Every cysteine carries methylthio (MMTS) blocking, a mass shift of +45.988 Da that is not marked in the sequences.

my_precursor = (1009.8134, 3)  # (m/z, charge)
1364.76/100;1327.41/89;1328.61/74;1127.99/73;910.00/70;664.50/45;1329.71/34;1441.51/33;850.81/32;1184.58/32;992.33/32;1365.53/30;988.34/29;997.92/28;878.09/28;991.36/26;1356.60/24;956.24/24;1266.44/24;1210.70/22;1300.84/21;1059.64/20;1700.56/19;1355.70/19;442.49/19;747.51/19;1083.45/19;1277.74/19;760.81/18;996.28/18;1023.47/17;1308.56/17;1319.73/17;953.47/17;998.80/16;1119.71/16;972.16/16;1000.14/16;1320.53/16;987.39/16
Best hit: LWAGTMLHLGEVDNYPFSSHLYSFDK
ID confidence: near certain
Modified residues: none; Error: -2.9 ppm; Intensity explained: 63%; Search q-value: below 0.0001; Precursor neutral mass: 3026.418 Da
Peak identities: 996.28: y8, 1083.45: y9, 1327.41: y11, 664.50: y11++, 1127.99: y19++, 1184.58: y20++, 1364.76: y24++, 972.16: y25+++, 1023.47: b9, 1308.56: b12, 1700.56: b15, 850.81: b15++, 1266.44: b22++, 1441.51: b25++, 1355.70: y24-H2O++, 760.81: b14-NH3++ or b14-H2O++, 910.00: y15++ or y24+++, 1059.64: y18++ or b19++, 1300.84: y22++ or b23-H2O++, 1328.61: y11 isotope

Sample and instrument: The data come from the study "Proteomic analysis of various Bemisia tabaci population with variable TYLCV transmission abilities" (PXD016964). The sample comes from Bemisia tabaci. The proteins had been digested by trypsin. MS/MS acquired on LTQ Orbitrap Velos. Expect fragment mass errors of up to 0.5 m/z.